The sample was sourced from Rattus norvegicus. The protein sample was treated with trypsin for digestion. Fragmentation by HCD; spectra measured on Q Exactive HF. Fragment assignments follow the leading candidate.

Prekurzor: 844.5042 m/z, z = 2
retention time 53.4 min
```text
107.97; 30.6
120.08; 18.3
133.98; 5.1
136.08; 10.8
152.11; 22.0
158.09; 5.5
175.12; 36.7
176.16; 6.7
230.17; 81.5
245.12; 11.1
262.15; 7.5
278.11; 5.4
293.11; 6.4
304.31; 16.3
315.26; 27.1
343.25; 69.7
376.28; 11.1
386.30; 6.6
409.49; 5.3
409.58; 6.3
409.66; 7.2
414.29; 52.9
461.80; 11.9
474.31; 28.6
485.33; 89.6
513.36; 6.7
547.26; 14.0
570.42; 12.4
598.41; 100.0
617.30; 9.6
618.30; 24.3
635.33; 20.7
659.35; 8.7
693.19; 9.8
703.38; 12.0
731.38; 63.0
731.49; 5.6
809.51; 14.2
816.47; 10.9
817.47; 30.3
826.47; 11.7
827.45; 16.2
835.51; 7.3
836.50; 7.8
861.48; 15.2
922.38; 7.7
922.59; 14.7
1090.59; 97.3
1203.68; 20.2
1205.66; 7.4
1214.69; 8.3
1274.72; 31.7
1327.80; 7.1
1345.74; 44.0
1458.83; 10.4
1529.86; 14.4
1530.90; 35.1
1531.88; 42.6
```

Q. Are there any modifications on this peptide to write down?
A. Yes, the peptide is modified: a TMT 6/10/11-plex tag on the N-terminus.

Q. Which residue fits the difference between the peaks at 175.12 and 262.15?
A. Here the gap is 87.03, a match for serine (S) with its residue mass of 87.03.

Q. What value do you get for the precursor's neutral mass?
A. 1686.994 Da, i.e. (m/z − 1.00728) × 2.

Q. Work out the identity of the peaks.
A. 175.12 is y1+; 262.15 is y2+; 474.31 is y4+; 1090.59 is y9+; 1203.68 is y10+; 1274.72 is y11+; 1345.74 is y12+; 343.25 is b1+; 414.29 is b2+; 485.33 is b3+; 598.41 is b4+; 809.51 is b6+; 922.59 is b7+; 1214.69 is b9+; 1327.80 is b10+; 158.09 is y1-NH3+; 245.12 is y2-NH3+; 861.48 is y7-H2O+; 315.26 is a1+; 386.30 is a2+; 570.42 is a4+; 835.51 is prec-H2O++; 293.11 is internal-YE; 136.08 is immonium Y; 230.17 is cleaved tag

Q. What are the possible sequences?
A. (tmt)-LAALPNIYELVSR
Probability correct: 0.99
Alternative assignments: n/a

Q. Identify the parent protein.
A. DNA replication licensing factor MCM5 (Mcm5, A0ABK0M285), residues 325 to 337.